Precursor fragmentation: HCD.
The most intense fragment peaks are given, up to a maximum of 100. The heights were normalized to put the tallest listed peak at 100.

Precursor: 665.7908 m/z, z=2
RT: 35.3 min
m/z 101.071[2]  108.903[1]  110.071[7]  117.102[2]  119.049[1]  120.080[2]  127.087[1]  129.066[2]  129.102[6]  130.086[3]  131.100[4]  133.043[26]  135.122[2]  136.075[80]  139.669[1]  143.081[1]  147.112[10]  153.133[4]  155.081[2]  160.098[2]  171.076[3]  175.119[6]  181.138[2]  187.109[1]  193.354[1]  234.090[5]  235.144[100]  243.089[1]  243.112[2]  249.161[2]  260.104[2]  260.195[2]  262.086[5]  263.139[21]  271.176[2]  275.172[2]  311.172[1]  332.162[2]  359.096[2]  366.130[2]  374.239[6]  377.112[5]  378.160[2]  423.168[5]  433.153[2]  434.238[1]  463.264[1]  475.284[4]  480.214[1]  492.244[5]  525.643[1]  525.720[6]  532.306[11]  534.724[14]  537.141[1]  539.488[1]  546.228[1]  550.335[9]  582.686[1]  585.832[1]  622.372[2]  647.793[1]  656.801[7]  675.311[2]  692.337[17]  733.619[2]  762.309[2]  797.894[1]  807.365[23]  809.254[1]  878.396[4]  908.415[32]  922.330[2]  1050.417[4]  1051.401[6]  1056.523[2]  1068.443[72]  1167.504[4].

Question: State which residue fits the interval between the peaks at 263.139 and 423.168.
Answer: The interval measures 160.029 and matches cysteine (C) with carbamidomethylation, residue mass 160.031.

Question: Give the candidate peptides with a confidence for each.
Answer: YVC[+57.0215]TDC[+57.0215]GTNLK
ID confidence: 99%

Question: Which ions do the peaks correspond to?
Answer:
y1-H2O	129.10
y1-NH3	130.09
immonium C(cam)	133.04
immonium Y	136.08
y1	147.11
internal C[+57.0215]T-CO	234.09
a2	235.14
internal VC[+57.0215]	260.10
y2	260.20
internal C[+57.0215]T	262.09
b2	263.14
y3	374.24
internal C[+57.0215]TD	377.11
b3	423.17
y4	475.28
y9-H2O^2+	525.72
y5	532.31
y9^2+	534.72
internal C[+57.0215]TDC[+57.0215]	537.14
y6-NH3	675.31
y6	692.34
y7	807.37
y8	908.42
y9-H2O	1050.42
y9-NH3	1051.40
y9	1068.44
y10	1167.50

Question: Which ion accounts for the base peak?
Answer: The ion observed at m/z 235.144 is a2. It represents the first 2 residues (YV), charge 1+, minus CO.

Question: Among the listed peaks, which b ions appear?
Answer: b2 and b3.